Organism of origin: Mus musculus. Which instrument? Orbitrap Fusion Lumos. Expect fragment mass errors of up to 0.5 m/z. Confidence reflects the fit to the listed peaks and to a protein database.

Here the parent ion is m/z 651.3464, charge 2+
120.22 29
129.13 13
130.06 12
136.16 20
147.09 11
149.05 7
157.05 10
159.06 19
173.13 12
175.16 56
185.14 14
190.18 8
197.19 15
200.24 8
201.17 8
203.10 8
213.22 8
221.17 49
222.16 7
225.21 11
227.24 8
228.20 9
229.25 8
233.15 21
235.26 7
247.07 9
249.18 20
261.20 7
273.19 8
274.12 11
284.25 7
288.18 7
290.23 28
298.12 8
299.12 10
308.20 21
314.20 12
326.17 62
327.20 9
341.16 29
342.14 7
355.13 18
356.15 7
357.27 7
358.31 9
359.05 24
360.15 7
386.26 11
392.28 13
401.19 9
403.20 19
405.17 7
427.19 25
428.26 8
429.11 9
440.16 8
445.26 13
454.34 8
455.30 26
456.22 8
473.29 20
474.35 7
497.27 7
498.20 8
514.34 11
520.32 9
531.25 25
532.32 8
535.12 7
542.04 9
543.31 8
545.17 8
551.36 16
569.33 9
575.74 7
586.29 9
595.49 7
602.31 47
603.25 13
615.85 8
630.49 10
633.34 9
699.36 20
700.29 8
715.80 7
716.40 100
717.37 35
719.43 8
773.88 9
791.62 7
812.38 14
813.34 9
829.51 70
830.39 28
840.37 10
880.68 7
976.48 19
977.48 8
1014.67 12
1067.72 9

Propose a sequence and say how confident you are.
(-nh3)-QITFLNAQIDR (confidence 99%)

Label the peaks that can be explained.
immonium F 120.22
y1 175.16
a2 197.19
b2 225.21
y2 290.23
a3 298.12
b3-H2O 308.20
b3 326.17
y3-NH3 386.26
y3 403.20
a4 445.26
b4-H2O 455.30
b4 473.29
b4+i 474.35
y4 531.25
y4+i 532.32
b5-NH3 569.33
b5 586.29
y5 602.31
y5+i 603.25
y6-NH3 699.36
y6 716.40
y6+i 717.37
y7 829.51
y7+i 830.39
y8 976.48
y8+i 977.48

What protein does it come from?
Regulator of G-protein signaling 6 (Rgs6, Q9Z2H2), residues 264 to 274.

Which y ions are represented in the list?
y1, y2, y3, y4, y5, y6, y7 and y8.